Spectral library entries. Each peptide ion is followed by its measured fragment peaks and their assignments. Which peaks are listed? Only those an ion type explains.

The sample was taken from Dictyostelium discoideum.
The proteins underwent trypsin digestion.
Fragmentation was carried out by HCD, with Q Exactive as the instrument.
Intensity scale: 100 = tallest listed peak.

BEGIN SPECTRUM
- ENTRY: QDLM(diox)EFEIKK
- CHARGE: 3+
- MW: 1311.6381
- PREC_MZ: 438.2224
101.072  13 "a1+"
102.056  37 "immonium E"
120.081  93 "immonium F"
129.103  100 "y1-H2O+"
130.087  22 "y1-NH3+"
147.113  29 "y1+"
226.083  13 "b2-H2O+"
227.067  9 "b2-NH3+"
242.187  14 "internal IK"
249.125  14 "internal LM(diox)-CO"
257.198  8 "y2-H2O+"
265.086  18 "internal M(diox)E-CO"
275.209  30 "y2+"
277.120  27 "internal LM(diox)"
293.081  28 "internal M(diox)E"
332.706  7 "y5++"
339.167  12 "b3-H2O+"
340.149  9 "b3-NH3+"
388.223  18 "y6-H2O++"
388.293  23 "y3+"
406.164  10 "internal LM(diox)E"
478.743  21 "y7++"
499.327  11 "y4-H2O+"
502.198  23 "b4-H2O+"
503.186  12 "b4-NH3+"
517.336  19 "y4+"
535.286  6 "y8++"
569.194  8 "internal M(diox)EFE"
631.242  17 "b5-H2O+"
664.406  19 "y5+"
793.449  10 "y6+"
956.478  8 "y7+"
END SPECTRUM
ID confidence: good

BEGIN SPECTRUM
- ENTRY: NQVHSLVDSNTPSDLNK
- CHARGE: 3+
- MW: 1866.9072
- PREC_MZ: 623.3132
129.103  26 "y1-H2O+"
130.087  7 "y1-NH3+"
147.113  9 "y1+"
202.083  8 "internal SN"
225.099  8 "b2-H2O+"
226.083  10 "b2-NH3+"
243.110  30 "b2+"
261.157  20 "y2+"
300.120  25 "internal PSD"
337.180  26 "y6++"
342.178  12 "b3+"
374.241  15 "y3+"
378.700  7 "y7-H2O++"
413.207  10 "internal PSDL"
479.238  15 "b4+"
489.267  9 "y4+"
548.263  7 "b5-H2O+"
566.269  17 "b5+"
576.299  22 "y5+"
651.355  11 "a6+"
661.343  17 "b6-H2O+"
673.353  100 "y6+"
679.354  16 "b6+"
774.401  15 "y7+"
778.422  21 "b7+"
893.451  18 "b8+"
962.473  9 "b9-H2O+"
963.471  9 "b9-H2O+ M+1"
980.482  8 "b9+"
1094.524  9 "b10+"
END SPECTRUM
ID confidence: firm